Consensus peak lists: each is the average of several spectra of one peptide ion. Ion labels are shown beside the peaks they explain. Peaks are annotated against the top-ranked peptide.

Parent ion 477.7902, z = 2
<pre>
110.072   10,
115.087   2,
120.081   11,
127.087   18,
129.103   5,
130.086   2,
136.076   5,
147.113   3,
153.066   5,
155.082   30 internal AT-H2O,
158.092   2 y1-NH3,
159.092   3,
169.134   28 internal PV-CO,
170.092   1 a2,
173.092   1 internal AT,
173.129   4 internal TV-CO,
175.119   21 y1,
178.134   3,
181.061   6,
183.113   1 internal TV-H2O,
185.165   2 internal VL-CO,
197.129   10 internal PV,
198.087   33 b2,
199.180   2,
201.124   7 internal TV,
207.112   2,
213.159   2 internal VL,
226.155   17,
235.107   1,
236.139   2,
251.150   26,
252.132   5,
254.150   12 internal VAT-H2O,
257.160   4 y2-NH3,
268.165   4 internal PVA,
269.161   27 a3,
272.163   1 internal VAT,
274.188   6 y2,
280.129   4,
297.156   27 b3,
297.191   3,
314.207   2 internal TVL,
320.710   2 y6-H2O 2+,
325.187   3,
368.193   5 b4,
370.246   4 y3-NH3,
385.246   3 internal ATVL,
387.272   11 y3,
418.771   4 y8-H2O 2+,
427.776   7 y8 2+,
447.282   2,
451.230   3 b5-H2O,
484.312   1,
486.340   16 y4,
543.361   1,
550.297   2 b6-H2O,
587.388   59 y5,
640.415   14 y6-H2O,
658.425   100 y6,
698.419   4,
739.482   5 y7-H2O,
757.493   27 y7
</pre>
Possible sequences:
- [+43.0058]-GPVATVLVR 99%
Modified residues: carbamylation on the N-terminus
Calculated monoisotopic mass: 953.5658 Da
Protein: Translation initiation factor IF-2 (infB, P0A705)
Species: Escherichia coli
Order taken from the database: none

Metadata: Organism(s): Escherichia coli. MS/MS fragmentation: HCD.